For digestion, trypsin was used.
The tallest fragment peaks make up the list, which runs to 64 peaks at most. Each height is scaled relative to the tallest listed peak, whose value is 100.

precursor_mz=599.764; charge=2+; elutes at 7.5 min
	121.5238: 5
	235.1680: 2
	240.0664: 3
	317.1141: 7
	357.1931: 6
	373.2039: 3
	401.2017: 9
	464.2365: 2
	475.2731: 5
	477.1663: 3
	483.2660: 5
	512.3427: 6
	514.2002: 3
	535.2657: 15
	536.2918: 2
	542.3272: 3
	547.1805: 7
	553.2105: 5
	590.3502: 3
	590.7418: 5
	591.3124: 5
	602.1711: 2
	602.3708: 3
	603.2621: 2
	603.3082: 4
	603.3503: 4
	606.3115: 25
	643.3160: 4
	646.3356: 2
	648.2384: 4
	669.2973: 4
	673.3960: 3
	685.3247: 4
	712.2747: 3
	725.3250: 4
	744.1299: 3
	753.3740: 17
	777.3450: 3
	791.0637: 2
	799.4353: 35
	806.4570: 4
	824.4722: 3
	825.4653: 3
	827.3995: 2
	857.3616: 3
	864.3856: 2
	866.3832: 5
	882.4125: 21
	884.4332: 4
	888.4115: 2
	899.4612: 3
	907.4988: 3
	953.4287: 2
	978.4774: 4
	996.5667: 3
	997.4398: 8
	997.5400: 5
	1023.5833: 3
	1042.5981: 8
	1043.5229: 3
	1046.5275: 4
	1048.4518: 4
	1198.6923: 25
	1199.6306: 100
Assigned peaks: 464.24 y4+, 535.27 y5+ +A, 606.31 y6+ +A, 753.37 y7+ +F, 882.41 y8+ +E, 997.44 y9+ +D, 317.11 b3+ +NSD
Best hit: NSDEFAAAMSR
P(correct): 99%
Monoisotopic mass: 1197.5084 Da; Observed mass: 1197.513 Da